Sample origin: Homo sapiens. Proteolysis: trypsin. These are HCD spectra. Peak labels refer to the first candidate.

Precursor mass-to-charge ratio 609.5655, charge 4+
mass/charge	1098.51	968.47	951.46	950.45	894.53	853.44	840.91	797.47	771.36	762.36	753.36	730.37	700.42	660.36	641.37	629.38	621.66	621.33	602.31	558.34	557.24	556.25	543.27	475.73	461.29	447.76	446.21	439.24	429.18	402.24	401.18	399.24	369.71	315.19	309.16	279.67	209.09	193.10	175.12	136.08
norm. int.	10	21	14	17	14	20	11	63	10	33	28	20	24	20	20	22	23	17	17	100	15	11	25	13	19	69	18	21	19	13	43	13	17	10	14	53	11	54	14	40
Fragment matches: 136.08 imm(Y); 175.12 y(1); 209.09 b(2)-NH3; 279.67 y(5)^2+; 309.16 PPN internal; 315.19 y(6)^2+; 399.24 y(8)^2+; 429.18 b(4)-NH3; 446.21 b(4); 447.76 y(9)^2+; 461.29 y(4); 543.27 PPNPH internal; 556.25 b(5)-H2O; 557.24 b(5)-NH3; 558.34 y(5); 621.33 y(19)^3+; 621.66 y(19)^3+ iso1; 629.38 y(6); 660.36 y(14)^2+; 700.42 y(7); 762.36 b(15)-H2O^2+; 771.36 b(15)^2+; 797.47 y(8); 894.53 y(9); 1098.51 b(10)-H2O
Ranking:
- QPGYQPPNPHPGPSSPPAAPASKR (confidence 0.90)
PTMs: none; Elemental formula: C108H163N33O32; Calculated monoisotopic mass: 2434.2142 Da; Matched intensity: 67%; From protein: Ribonuclease P protein subunit p25 (RPP25, Q9BUL9); Taxon: Homo sapiens; Stretches of unproven order: Q1-Y4, P6-H10, P11-S15, A21-K23